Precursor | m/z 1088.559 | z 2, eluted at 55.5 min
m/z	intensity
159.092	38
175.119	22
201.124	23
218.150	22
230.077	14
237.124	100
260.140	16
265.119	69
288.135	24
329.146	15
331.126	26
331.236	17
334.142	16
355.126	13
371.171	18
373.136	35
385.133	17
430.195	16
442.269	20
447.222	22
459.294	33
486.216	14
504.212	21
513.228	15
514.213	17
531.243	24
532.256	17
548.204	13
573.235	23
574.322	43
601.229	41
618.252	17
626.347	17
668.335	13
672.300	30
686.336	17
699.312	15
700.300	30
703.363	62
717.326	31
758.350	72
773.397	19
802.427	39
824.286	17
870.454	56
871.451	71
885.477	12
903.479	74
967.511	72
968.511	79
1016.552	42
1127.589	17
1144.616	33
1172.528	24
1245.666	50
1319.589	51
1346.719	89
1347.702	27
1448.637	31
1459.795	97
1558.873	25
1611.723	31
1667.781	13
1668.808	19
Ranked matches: unknown
Neutral mass: 2175.103 Da

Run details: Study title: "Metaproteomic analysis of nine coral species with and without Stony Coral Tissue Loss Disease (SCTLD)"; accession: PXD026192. Experimental condition: organism: Pseudodiploria clivosa; material: coral nubbin (tissue with skeleton). The protease used was trypsin. Mass spectrometer: Orbitrap Fusion Lumos.